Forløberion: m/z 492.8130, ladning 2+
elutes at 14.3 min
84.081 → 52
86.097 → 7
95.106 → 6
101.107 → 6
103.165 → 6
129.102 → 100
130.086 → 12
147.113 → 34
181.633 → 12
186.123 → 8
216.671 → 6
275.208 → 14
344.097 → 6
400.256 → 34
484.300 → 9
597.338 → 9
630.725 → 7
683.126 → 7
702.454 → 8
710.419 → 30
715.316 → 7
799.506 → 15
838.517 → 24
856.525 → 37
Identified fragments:
mz,ion
84.081,Imm-K-NH3
86.097,Imm-L/I
101.107,a1
129.102,y1-H2O
130.086,y1-NH3
147.113,y1
186.123,b2
275.208,y2
400.256,y8^2
484.300,prec-NH3^2
597.338,b7
702.454,y7
710.419,b8
799.506,y8
838.517,b9
856.525,y9
Proposed peptide: KGPGGVTIKK (prob. 99%)
Formula: C44H81N13O12 | Calculated monoisotopic mass: 983.6128 Da | Error: -1.3 ppm | Matched intensity: 87% | Cleavages seen: 6 of 9 | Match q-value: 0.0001 | Order not shown by the fragments: G4-T7

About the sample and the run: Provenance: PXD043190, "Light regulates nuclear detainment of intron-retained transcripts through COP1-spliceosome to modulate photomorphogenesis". Sample organism: Arabidopsis thaliana. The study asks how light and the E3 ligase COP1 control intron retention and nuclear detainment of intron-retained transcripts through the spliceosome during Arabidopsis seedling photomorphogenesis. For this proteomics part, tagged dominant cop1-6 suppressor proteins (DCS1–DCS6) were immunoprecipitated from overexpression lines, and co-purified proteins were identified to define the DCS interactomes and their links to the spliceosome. Sample details: genotype: DCS1 overexpression (YFP tag); treatment: immunoprecipitation bait DCS1 (YFP tag). The protein sample was treated with trypsin for digestion. Fragmentation by HCD; spectra measured on Orbitrap Fusion.